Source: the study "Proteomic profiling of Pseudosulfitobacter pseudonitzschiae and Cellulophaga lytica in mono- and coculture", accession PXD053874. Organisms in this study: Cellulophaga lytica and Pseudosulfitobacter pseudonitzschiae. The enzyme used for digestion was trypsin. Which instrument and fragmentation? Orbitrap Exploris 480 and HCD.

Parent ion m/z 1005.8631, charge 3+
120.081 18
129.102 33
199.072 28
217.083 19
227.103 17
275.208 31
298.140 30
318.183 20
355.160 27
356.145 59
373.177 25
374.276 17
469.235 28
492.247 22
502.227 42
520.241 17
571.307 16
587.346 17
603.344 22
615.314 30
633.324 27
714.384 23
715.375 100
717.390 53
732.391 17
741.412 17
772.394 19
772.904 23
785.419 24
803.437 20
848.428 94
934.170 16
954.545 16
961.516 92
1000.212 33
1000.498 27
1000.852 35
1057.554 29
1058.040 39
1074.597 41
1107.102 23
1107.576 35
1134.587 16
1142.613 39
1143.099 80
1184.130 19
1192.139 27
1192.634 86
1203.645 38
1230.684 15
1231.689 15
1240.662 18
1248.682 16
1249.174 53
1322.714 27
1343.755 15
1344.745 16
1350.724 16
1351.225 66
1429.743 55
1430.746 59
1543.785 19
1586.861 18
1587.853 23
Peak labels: y12²⁺ (715.375), y7 (848.428), y8 (961.516), y12 iso1 (1430.746), internal PEE (356.145), y12 (1429.743), y6 (717.390), b5-H2O (502.227), y9 (1074.597), y20²⁺ (1142.613), y10 (1203.645), y1-H2O (129.102), y2 (275.208), b3-H2O (298.140), b6-H2O (615.314), y18²⁺ (1057.554), internal PEEL (469.235), b2-H2O (199.072), b6 (633.324), y21²⁺ (1192.139), b4-H2O (355.160), b4 (373.177), b8-H2O (785.419), b15 iso1 (1587.853), b7-H2O (714.384), y5 (603.344), a5 (492.247), b8 (803.437), internal GFL (318.183), y13²⁺ (772.394), b2 (217.083), y13 (1543.785), F immonium (120.081), b15 (1586.861), y3 (374.276), internal PE (227.103), b7 (732.391), b5 (520.241), y24²⁺ (1350.724), b11-H2O²⁺ (571.307), y22²⁺ (1248.682), b13 (1343.755), b12 iso1 (1231.689), b12 (1230.684)
Top hit: ESVGFLVAVKEALENPEELLMNNDVKK
Conf.: almost certain, 99%
Molecular formula: C133H219N33O44S
Precursor mass error: +1.3 ppm
Backbone bonds with an ion: 20 of 26
Protein match: Dihydrolipoyllysine-residue succinyltransferase component of 2-oxoglutarate dehydrogenase complex (Celly_1821, F0RC10)